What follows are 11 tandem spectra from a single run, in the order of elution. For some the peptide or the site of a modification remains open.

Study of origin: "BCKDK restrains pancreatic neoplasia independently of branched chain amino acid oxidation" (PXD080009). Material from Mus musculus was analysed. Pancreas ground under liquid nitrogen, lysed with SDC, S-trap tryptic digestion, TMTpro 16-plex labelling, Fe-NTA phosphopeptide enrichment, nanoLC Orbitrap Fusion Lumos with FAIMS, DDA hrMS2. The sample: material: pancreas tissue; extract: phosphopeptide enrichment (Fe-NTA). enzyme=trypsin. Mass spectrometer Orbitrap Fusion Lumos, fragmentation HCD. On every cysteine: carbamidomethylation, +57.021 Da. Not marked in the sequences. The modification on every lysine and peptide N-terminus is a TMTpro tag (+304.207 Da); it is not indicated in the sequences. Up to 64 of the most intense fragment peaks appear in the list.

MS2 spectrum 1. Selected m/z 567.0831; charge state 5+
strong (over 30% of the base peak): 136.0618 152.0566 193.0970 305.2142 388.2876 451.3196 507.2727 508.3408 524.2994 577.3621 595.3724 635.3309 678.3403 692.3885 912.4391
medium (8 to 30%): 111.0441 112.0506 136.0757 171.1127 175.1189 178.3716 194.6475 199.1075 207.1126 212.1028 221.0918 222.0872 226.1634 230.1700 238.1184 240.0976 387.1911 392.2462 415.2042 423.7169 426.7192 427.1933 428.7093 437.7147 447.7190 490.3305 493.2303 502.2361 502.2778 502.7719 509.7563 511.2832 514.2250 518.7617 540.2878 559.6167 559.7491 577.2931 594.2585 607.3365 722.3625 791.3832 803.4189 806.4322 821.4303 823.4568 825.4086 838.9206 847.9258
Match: SDQSS[Phospho]TEDSGKPTGGNSGK (uncertain, 55%); or SDQSSTEDS[Phospho]GKPTGGNSGK (outside chance, 15%); or SDQSSTEDSGKPT[Phospho]GGNSGK (outside chance, 10%); or SDQSST[Phospho]EDSGKPTGGNSGK (outside chance, 10%)
Matched peaks (top candidate): y1²⁺ at 226.16 | intact tag at 305.21 | b1 at 392.25 | internal PTGGN at 427.19 | y1 at 451.32 | y2-H2O at 490.33 | y8-H2O²⁺ at 502.28 | y8-NH3²⁺ at 502.77 | b2 at 507.27 | y2 at 508.34 | y8²⁺ at 511.28 | internal PTGGNS at 514.23 | y3-H2O at 577.36 | y3 at 595.37 | a3 at 607.34 | b3 at 635.33 | y4-NH3 at 692.39 | b4 at 722.36 | b5-H3PO4 at 791.38 | y6-NH3 at 806.43 | y6 at 823.46

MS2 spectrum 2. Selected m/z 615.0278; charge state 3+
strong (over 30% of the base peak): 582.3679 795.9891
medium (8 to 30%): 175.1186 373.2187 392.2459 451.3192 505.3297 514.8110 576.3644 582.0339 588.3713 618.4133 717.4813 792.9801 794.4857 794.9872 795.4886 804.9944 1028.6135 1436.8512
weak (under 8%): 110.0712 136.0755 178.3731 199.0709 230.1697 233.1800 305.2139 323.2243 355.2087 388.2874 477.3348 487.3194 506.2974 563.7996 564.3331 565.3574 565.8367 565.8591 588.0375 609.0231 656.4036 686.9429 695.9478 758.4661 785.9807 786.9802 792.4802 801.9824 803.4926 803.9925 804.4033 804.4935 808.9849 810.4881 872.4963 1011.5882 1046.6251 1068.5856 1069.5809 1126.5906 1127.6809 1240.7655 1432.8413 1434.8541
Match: SLIVPGKS[Phospho]PTR (secure, 99%)
Intensity explained: 45%; Backbone bonds with an ion: 6 of 10; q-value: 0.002; From protein: Rap1 GTPase-activating protein 1 (Rap1gap, A2ALS5); Organism: Mus musculus
Matched peaks: y1 at 175.12 | intact tag at 305.21 | y3-H2O at 355.21 | y3 at 373.22 | b1 at 392.25 | a2 at 477.33 | b2-H2O at 487.32 | b2 at 505.33 | y7-H3PO4²⁺ at 514.81 | y7²⁺ at 563.80 | precursor-H3PO4³⁺ at 582.37 | precursor-H2O³⁺ at 609.02 | b3 at 618.41 | b8-H3PO4²⁺ at 686.94 | b4 at 717.48 | y7-H3PO4 at 1028.61 | y7 at 1126.59 | y8-H3PO4 at 1127.68 | y9-H3PO4 at 1240.77

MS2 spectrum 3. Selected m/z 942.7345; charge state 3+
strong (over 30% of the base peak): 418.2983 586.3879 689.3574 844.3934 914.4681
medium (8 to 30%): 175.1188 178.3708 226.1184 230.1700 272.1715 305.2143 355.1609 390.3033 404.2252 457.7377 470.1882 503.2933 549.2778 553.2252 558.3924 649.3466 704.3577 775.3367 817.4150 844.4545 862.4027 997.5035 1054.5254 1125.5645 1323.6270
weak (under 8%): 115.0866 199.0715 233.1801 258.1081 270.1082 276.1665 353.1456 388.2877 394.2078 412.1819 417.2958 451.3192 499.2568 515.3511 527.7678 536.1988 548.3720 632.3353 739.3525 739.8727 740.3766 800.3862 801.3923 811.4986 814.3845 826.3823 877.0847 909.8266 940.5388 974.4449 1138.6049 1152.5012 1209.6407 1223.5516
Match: LPAPQEDT[Phospho]AS[Phospho]EAGT[Phospho]PQGEVQTR (probable, 95%)
Intensity explained: 64%; Backbone bonds with an ion: 15 of 21; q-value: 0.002; From protein: RNA-binding protein Raly (Raly, Q64012); Organism: Mus musculus
Matched peaks: y1 at 175.12 | internal PQ at 226.12 | internal QE at 258.11 | y2 at 276.17 | intact tag at 305.21 | internal PQE at 355.16 | a1 at 390.30 | internal PAPQ at 394.21 | y3 at 404.23 | internal PQGE at 412.18 | b1 at 418.30 | y8²⁺ at 457.74 | internal PQED at 470.19 | y9-H3PO4²⁺ at 499.26 | y4 at 503.29 | b2 at 515.35 | y10-H3PO4²⁺ at 527.77 | a3 at 558.39 | b3 at 586.39 | y5 at 632.34 | y6 at 689.36 | y7-NH3 at 800.39 | b5 at 811.50 | y7 at 817.42 | y8 at 914.47 | b6 at 940.54 | y9-H3PO4 at 997.50 | y10-H3PO4 at 1054.53 | y11-H3PO4 at 1125.56 | b8-H3PO4 at 1138.60 | y10 at 1152.50 | b9-H3PO4 at 1209.64 | y11 at 1223.55

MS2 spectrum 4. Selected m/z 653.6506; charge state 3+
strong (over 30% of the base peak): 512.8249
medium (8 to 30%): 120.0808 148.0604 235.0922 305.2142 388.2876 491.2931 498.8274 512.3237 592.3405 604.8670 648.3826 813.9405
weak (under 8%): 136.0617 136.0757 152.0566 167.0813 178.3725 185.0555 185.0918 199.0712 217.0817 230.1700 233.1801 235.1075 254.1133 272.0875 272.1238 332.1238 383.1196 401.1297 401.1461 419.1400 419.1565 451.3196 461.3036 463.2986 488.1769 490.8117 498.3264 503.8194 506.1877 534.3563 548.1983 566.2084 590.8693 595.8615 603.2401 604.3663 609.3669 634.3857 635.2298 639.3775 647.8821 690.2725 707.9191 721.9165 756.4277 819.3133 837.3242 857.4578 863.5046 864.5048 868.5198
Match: WTKPSSFS[Phospho]DSE (probable, 85%); or WTKPS[Phospho]SFSDSE (outside chance, 5%); or WTKPSS[Phospho]FSDSE (outside chance, 5%)
Intensity explained: 63%; Backbone bonds with an ion: 8 of 10; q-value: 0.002; From protein: LEM domain-containing protein 2 (Lemd2, Q6DVA0); Organism: Mus musculus
Matched peaks (top candidate): Imm-F at 120.08 | y1 at 148.06 | internal PS-H2O at 167.08 | internal PS at 185.09 | y2-H2O at 217.08 | y2 at 235.09 | internal SF at 235.11 | internal PSS-H2O at 254.11 | internal PSS at 272.12 | intact tag at 305.21 | y4-H3PO4 at 419.14 | a1 at 463.30 | b1 at 491.29 | b3-H2O²⁺ at 503.82 | b3²⁺ at 512.82 | internal TK at 534.36 | y5-H3PO4 at 566.21 | b2 at 592.34 | b5-H2O²⁺ at 595.86 | b5²⁺ at 604.87 | b6-H2O²⁺ at 639.38 | b6²⁺ at 648.38 | b7²⁺ at 721.92 | b8-H3PO4²⁺ at 756.43 | b9-H3PO4²⁺ at 813.94 | y8-H3PO4 at 837.32 | b10-H3PO4²⁺ at 857.46

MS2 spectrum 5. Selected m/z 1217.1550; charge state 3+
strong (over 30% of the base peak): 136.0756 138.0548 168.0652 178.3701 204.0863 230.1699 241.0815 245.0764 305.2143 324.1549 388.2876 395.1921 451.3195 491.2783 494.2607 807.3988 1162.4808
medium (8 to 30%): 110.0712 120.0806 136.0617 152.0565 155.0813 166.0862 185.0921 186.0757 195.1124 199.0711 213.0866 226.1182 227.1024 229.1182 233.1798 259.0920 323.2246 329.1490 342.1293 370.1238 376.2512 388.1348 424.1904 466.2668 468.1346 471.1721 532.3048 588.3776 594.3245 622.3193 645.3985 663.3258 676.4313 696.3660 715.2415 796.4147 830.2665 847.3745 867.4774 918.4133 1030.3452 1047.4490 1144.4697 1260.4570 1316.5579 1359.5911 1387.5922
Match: ADGDS[Phospho]DAEDPGAPPEAVGAGQPEDEEDDAEYF (probable, 90%)
Intensity explained: 39%; Backbone bonds with an ion: 6 of 31; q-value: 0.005; From protein: Suppressor of SWI4 1 homolog (Ppan, Q91YU8); Organism: Mus musculus
Matched peaks: Imm-F at 120.08 | Imm-Y at 136.08 | y1 at 166.09 | internal PGA at 226.12 | intact tag at 305.21 | internal PPE at 324.15 | y2 at 329.15 | internal EDP at 342.13 | b1 at 376.25 | internal APPE at 395.19 | internal PEDE at 471.17 | b2 at 491.28 | internal PPEAV at 494.26 | b4 at 663.33 | internal PEDEED at 715.24 | b6-H3PO4 at 847.37 | b7-H3PO4 at 918.41 | b8-H3PO4 at 1047.45 | b9-H3PO4 at 1162.48 | b9 at 1260.46 | b11-H3PO4 at 1316.56 | b12-H3PO4 at 1387.59

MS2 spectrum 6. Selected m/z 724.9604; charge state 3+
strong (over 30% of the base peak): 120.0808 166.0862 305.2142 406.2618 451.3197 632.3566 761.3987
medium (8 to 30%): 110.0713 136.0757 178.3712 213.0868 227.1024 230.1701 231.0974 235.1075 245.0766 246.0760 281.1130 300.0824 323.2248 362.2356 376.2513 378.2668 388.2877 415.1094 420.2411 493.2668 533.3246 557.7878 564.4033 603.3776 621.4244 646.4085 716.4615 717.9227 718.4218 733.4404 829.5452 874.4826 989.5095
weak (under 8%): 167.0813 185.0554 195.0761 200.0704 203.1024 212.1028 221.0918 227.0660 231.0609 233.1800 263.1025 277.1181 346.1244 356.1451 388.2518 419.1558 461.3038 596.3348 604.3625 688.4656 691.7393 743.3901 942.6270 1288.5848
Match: TPEELDDS[Phospho]DFETEDF (favoured, 80%); or TPEELDDSDFET[Phospho]EDF (outside chance, 15%)
From protein: Catenin alpha-1 (Ctnna1, P26231); Organism: Mus musculus
Matched peaks (top candidate): Imm-F at 120.08 | y1 at 166.09 | internal ET-CO at 203.10 | internal ET-H2O at 213.09 | internal ED-H2O at 227.07 | internal PE at 227.10 | internal DD at 231.06 | internal ET at 231.10 | internal ED at 245.08 | y2-H2O at 263.10 | internal FE at 277.12 | y2 at 281.11 | intact tag at 305.21 | internal TED at 346.12 | internal PEE at 356.15 | a1 at 378.27 | b1 at 406.26 | a3 at 604.36 | b3 at 632.36 | b4-H2O at 743.39 | b4 at 761.40 | b5 at 874.48 | b6 at 989.51 | b9-H3PO4 at 1288.58

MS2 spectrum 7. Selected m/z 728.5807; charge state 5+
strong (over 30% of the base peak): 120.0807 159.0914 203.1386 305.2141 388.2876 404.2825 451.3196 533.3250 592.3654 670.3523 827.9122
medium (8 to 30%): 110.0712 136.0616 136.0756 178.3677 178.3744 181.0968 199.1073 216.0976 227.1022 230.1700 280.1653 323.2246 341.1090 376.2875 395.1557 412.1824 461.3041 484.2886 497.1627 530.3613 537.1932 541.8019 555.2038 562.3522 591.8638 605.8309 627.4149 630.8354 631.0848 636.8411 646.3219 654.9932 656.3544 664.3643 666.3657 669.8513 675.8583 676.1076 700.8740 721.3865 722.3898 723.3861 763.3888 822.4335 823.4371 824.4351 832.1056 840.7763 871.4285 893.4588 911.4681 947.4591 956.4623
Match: DKDDQEWESTS[Phospho]PPKPTVFISGVIA (favoured, 65%); or DKDDQEWEST[Phospho]SPPKPTVFISGVIA (outside chance, 10%); or DKDDQEWESTSPPKPTVFIS[Phospho]GVIA (outside chance, 5%)
From protein: Death-associated protein 1 (Dap, Q91XC8); Organism: Mus musculus
Matched peaks (top candidate): Imm-F at 120.08 | Imm-W at 159.09 | y2 at 203.14 | intact tag at 305.21 | b3²⁺ at 484.29 | b4²⁺ at 541.80 | b5²⁺ at 605.83 | internal PPK at 627.41 | b6²⁺ at 670.35 | b7²⁺ at 763.39 | b8²⁺ at 827.91 | b9²⁺ at 871.43 | b11-H3PO4²⁺ at 956.46

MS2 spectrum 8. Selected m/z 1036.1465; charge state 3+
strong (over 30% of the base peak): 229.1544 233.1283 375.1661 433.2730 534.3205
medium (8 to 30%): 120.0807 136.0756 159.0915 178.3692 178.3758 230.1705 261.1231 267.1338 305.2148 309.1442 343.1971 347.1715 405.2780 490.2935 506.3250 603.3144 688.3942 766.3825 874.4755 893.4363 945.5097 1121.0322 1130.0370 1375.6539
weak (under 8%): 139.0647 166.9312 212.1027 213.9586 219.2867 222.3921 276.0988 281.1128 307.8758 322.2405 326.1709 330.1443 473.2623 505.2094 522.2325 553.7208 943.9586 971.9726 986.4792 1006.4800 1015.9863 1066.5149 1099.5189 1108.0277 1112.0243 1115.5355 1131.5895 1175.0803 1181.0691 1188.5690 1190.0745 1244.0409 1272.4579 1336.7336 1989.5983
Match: QTPGWAWEDRPSS[Phospho]TGSTQFPYNPL (uncertain, 40%); or QTPGWAWEDRPS[Phospho]STGSTQFPYNPL (outside chance, 35%); or QTPGWAWEDRPSST[Phospho]GSTQFPYNPL (outside chance, 20%)
From protein: Nuclear receptor corepressor 1 (Ncor1, Q60974); Organism: Mus musculus
Matched peaks (top candidate): Imm-F at 120.08 | Imm-Y at 136.08 | Imm-W at 159.09 | internal NP at 212.10 | y2 at 229.15 | internal PY-CO at 233.13 | internal PY at 261.12 | intact tag at 305.21 | y3-NH3 at 326.17 | y3 at 343.20 | internal PYN at 375.17 | a1 at 405.28 | b1 at 433.27 | a2 at 506.33 | internal FPYN at 522.23 | b2 at 534.32 | y5 at 603.31 | b4 at 688.39 | b10²⁺ at 766.38 | b5 at 874.48 | b6 at 945.51 | b15-H3PO4²⁺ at 971.97 | y9 at 1066.51 | b18-H3PO4²⁺ at 1130.04 | b7 at 1131.59 | b19-NH3²⁺ at 1244.04 | b9 at 1375.65

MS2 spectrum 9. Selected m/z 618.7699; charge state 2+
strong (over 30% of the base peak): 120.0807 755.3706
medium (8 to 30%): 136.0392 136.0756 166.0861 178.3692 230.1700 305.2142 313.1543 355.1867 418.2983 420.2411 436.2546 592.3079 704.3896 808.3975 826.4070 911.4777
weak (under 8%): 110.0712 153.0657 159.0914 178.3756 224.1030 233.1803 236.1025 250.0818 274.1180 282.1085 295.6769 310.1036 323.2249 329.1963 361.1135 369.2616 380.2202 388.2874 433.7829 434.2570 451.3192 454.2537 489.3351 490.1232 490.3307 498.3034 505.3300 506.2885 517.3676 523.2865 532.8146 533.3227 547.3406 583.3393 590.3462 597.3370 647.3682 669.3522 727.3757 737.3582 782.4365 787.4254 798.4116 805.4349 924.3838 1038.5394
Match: MSS[Phospho]YAFF (secure, 98%)
Intensity explained: 42%; Backbone bonds with an ion: 4 of 6; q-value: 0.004
Matched peaks: Imm-F at 120.08 | Imm-Y at 136.08 | y1 at 166.09 | intact tag at 305.21 | y2 at 313.15 | b1 at 436.25 | b2 at 523.29 | b3-H3PO4 at 592.31 | b4-H3PO4 at 755.37 | b5-H3PO4 at 826.41 | b5 at 924.38

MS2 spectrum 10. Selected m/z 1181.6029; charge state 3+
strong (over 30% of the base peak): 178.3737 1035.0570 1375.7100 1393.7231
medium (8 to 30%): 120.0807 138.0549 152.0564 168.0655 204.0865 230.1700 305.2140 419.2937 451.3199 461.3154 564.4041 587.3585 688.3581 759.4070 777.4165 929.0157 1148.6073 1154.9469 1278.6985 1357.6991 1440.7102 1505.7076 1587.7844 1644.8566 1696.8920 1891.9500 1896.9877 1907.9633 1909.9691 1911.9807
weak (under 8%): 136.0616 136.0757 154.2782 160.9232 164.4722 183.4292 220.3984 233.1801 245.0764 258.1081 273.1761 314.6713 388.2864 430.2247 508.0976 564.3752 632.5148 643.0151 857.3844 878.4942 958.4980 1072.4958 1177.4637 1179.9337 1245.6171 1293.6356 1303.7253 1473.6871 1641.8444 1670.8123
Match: RGS[Phospho]GDTSSLIDPDTSLSELRDIYDLK selected as M+1 (favoured, 80%)
Matched peaks: Imm-Y at 136.08 | intact tag at 305.21 | y1 at 451.32 | b1 at 461.32 | y2 at 564.40 | b3-H3PO4 at 587.36 | b11-H3PO4²⁺ at 688.36 | b5-H3PO4 at 759.41 | b5 at 857.38 | y12²⁺ at 878.49 | y13²⁺ at 929.02 | y15²⁺ at 1035.06 | precursor-H3PO4³⁺ at 1148.61 | b11-H3PO4 at 1375.71 | b24-H3PO4²⁺ at 1440.71 | b11 at 1473.69 | b13-H3PO4 at 1587.78

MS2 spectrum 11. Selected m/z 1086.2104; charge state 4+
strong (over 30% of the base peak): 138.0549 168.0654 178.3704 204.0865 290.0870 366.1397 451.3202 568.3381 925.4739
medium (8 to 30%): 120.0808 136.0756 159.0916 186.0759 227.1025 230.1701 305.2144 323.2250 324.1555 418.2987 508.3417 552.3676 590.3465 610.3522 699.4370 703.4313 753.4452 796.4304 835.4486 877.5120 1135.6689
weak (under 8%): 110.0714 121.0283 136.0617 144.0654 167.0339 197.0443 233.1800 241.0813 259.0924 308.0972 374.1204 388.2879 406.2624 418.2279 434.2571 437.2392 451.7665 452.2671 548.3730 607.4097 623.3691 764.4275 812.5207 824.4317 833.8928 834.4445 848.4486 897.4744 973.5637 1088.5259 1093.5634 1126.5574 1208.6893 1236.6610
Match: TGFWEPAS[Phospho]S[Phospho]DEEDALS[Phospho]DDSMTDLYPPELFTK (outside chance, 15%); or TGFWEPAS[Phospho]S[Phospho]DEEDALSDDS[Phospho]MTDLYPPELFTK (outside chance, 15%); or TGFWEPAS[Phospho]SDEEDALS[Phospho]DDS[Phospho]MTDLYPPELFTK (outside chance, 10%); or TGFWEPASS[Phospho]DEEDALS[Phospho]DDS[Phospho]MTDLYPPELFTK (outside chance, 5%)
Matched peaks (top candidate): Imm-F at 120.08 | Imm-Y at 136.08 | Imm-W at 159.09 | intact tag at 305.21 | internal PPE at 324.16 | internal DEE at 374.12 | b1 at 406.26 | internal PPEL at 437.24 | y1 at 451.32 | y2 at 552.37 | y7²⁺ at 568.34 | b3 at 610.35 | y3 at 699.44 | b4 at 796.43 | y4 at 812.52 | a5 at 897.47 | b5 at 925.47 | b7 at 1093.56 | y7 at 1135.67